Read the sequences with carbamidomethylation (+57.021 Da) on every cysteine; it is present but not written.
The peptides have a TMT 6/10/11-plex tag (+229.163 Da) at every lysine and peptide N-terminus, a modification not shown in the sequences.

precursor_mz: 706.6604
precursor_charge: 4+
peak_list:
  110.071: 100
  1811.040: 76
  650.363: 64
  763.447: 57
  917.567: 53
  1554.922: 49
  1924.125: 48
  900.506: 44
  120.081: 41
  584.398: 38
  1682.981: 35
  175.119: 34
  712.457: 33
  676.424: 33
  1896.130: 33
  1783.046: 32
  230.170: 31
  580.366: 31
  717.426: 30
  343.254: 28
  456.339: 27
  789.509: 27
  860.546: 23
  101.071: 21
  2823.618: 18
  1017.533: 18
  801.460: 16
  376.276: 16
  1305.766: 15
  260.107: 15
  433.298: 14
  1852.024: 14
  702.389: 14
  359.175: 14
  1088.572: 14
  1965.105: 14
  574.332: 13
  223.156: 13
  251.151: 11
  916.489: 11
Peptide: LIQQFLTLRPDQQLHIFNTLR, almost certain
Chemical formula: C127[13C]4H212N35[15N]O33
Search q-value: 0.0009
Observed mass: 2822.612 Da
Peak assignments:
101.07  imm. Q
110.07  imm. H
120.08  imm. F
175.12  y1
223.16  internal LH-CO
230.17  whole tag
251.15  internal LH
343.25  b1
456.34  b2
584.40  b3
650.36  y5
712.46  b4
763.45  y6
900.51  y7
1554.92  b11
1682.98  b12
1783.05  a13
1811.04  b13
1852.02  y15
1896.13  a14
1924.13  b14
1965.11  y16
2823.62  prec

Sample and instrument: Sampled organism(s): Homo sapiens. Biopsies lysed in 8 M urea, homogenized, reduced/alkylated, trypsin digested, TMT-11plex labelled and pooled; offline reverse-phase fractionation (discovery cohort); TiO2 phosphopeptide enrichment; Easy nLC 1200 nanoflow LC on Q Exactive HF-X, HCD; MaxQuant search. Conditions of this sample: material: esophageal biopsy; multiplexed: Barrett's esophagus, paired adjacent normal and non-Barrett's control biopsies. The peptides result from digestion with trypsin. The mass spectrometer was Q Exactive HF-X. The peak lists were processed by MaxQuant, which moves fragments of known charge to their 1+ m/z.